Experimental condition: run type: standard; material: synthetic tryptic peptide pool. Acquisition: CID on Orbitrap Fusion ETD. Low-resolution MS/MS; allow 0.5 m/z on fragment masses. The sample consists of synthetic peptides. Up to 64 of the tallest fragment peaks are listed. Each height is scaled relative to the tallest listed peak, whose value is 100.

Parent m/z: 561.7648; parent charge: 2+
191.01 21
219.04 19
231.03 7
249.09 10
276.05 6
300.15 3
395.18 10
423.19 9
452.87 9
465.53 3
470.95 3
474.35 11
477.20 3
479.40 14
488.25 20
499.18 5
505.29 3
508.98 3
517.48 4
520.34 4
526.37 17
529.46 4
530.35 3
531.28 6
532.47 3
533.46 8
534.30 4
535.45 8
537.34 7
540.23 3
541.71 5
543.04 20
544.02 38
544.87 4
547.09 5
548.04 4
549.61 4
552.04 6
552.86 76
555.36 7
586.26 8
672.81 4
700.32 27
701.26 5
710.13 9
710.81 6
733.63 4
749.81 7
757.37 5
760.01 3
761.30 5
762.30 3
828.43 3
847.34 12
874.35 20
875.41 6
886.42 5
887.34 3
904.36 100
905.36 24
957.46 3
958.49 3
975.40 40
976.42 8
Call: AFGFNSHLTE
Confidence in the match: 99%
Modifications: none
Formula: C51H71N13O16
Calculated monoisotopic mass: 1121.5142 Da
Bond coverage: 9 of 9
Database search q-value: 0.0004
Measured neutral mass: 1121.515 Da
Termini: one end was not made by the enzyme
Assignments: 191.01 a2, 219.04 b2, 231.03 y2-18, 249.09 y2, 276.05 b3, 395.18 a4, 423.19 b4, 452.87 y8(2+), 488.25 b9(2+), 499.18 y4, 526.37 y9(2+), 537.34 b5, 552.86 prec-18(2+), 586.26 y5, 700.32 y6, 701.26 y6+i, 761.30 b7, 762.30 b7+i, 847.34 y7, 874.35 b8, 875.41 b8+i, 886.42 y8-18, 904.36 y8, 905.36 y8+i, 957.46 b9-18, 975.40 b9, 976.42 b9+i